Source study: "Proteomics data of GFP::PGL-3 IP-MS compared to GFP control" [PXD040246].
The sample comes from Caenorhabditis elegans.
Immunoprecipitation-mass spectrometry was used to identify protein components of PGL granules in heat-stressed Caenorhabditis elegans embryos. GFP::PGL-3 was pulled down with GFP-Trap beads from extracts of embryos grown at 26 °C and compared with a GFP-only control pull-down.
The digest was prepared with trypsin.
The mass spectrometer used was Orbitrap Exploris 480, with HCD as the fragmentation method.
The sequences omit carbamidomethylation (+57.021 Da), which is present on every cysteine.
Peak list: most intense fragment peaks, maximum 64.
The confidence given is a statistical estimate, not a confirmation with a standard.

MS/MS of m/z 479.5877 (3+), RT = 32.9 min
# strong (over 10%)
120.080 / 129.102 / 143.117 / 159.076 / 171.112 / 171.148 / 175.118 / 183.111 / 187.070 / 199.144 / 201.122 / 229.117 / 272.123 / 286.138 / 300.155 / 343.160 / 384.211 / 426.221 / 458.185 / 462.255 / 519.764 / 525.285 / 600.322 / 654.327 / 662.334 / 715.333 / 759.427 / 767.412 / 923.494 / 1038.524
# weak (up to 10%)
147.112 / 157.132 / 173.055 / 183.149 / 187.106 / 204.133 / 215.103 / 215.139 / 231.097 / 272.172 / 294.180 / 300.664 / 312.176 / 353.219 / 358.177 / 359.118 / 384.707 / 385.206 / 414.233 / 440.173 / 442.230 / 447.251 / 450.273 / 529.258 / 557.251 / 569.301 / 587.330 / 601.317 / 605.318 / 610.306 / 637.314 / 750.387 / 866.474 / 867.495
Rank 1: IDAVN(deam)GVIEVNHR, 0.99
Molecular formula: C61H101N19O21 | Calculated monoisotopic mass: 1435.7419 Da | Bond coverage: 12 of 12 | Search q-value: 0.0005 | Protein match: 26S proteasome non-ATPase regulatory subunit 6 (rpn-7, Q20585) | Residues: 368-380 | Species: Caenorhabditis elegans | Observed mass: 1435.741 Da
Peaks accounted for:
  175.118 y1
  312.176 y2
  426.221 y3
  525.285 y4
  654.327 y5
  767.412 y6
  384.211 y6²⁺
  866.474 y7
  923.494 y8
  462.255 y8²⁺
  1038.524 y9
  519.764 y9²⁺
  569.301 y10²⁺
  662.334 y12²⁺
  229.117 b2
  300.155 b3
  750.387 y6-NH3
  201.122 a2
  143.117 internal-AV-CO
  159.076 internal-DA-CO
  171.112 internal-AV
  173.055 internal-N(deam)G
  187.070 internal-DA
  187.106 internal-VN(deam)-CO
  215.103 internal-VN(deam)
  272.123 internal-VN(deam)G
  286.138 internal-DAV
  343.160 internal-EVN
  385.206 internal-N(deam)GVI